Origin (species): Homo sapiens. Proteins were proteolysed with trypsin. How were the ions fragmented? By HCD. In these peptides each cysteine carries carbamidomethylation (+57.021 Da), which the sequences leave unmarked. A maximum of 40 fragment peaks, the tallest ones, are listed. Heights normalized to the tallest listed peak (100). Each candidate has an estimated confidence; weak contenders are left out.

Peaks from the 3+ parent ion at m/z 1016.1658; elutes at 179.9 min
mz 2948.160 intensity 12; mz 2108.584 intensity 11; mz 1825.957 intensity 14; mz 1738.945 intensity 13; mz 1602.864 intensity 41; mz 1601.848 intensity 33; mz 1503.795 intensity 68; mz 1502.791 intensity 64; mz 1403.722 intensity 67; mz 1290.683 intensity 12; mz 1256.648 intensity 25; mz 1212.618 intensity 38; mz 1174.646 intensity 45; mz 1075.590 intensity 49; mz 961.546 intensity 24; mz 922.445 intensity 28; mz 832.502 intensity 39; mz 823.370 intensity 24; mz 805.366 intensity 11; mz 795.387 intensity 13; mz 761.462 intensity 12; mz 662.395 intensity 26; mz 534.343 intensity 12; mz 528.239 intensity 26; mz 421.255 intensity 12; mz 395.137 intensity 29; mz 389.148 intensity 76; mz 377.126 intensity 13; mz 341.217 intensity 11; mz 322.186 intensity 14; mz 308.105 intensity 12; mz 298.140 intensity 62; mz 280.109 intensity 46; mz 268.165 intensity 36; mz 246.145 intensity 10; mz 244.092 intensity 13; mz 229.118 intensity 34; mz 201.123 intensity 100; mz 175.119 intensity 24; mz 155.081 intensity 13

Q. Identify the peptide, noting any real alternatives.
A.
1. DLCFSPGLMEASHVVNDVNEAVQLVFR, probability 0.99

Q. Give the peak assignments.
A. y1 at 175.119; y2 at 322.186; y3 at 421.255; y4 at 534.343; y5 at 662.395; y6 at 761.462; y7 at 832.502; y8 at 961.546; y9 at 1075.590; y10 at 1174.646; y12 at 1403.722; y13 at 1502.791; y14 at 1601.848; y16 at 1825.957; y22^2+ at 1212.618; b2 at 229.118; b3 at 389.148; a2 at 201.123; internal PG at 155.081; internal NE at 244.092; internal PGL at 268.165; internal CF-CO at 280.109; internal CF at 308.105; internal VQL at 341.217; internal CFS-H2O at 377.126; internal CFS at 395.137; y13 iso1 at 1503.795; y14 iso1 at 1602.864

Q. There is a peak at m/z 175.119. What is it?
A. The peak at m/z 175.119 is y1: the last residue (R), charge 1+.

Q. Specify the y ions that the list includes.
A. y1, y2, y3, y4, y5, y6, y7, y8, y9, y10, y12, y13, y14, y16 and y22.